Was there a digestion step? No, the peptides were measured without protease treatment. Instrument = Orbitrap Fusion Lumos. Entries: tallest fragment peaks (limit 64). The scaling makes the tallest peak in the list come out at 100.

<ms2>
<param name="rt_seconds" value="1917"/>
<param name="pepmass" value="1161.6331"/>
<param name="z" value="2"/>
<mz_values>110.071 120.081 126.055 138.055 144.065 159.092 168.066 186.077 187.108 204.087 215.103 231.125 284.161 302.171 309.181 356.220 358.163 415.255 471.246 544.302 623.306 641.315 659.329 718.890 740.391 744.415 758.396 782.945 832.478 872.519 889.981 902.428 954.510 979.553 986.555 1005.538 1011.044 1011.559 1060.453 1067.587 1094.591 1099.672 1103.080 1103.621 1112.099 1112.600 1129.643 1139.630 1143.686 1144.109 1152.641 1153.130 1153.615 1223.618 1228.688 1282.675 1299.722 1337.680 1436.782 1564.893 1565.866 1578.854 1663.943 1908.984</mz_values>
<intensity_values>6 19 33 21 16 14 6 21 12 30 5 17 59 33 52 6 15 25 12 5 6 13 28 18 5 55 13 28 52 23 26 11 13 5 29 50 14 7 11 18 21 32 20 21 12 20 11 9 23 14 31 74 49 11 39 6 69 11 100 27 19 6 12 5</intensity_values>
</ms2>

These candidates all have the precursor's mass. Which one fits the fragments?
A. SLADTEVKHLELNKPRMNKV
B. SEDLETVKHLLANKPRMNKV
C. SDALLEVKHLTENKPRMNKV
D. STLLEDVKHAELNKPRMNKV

Option: D; peptide: STLLEDVKHAELNKPRMNKV. Matched b and y ions per candidate: 8 for A, 5 for B, 5 for C and 24 for D.

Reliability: confident, 99%
Peak labels:
immonium H 110.071
internal DV-CO 187.108
internal DV 215.103
b3-H2O 284.161
b3 302.171
internal LLE 356.220
internal LED 358.163
b4 415.255
internal LLED 471.246
b5 544.302
b6-H2O 641.315
b6 659.329
y12 2+ 718.890
b7-H2O 740.391
y6 744.415
b7 758.396
y13 2+ 782.945
y14 2+ 832.478
y7 872.519
y15 2+ 889.981
y16 2+ 954.510
y8 986.555
b9-H2O 1005.538
y17 2+ 1011.044
y18 2+ 1067.587
b10 1094.591
b19 2+ 1103.080
p-H2O 2+ 1152.641
p-NH3 2+ 1153.130
b11 1223.618
y10 1228.688
y11-NH3 1282.675
y11 1299.722
y12 1436.782
y13 1564.893
b14 1578.854
y14 1663.943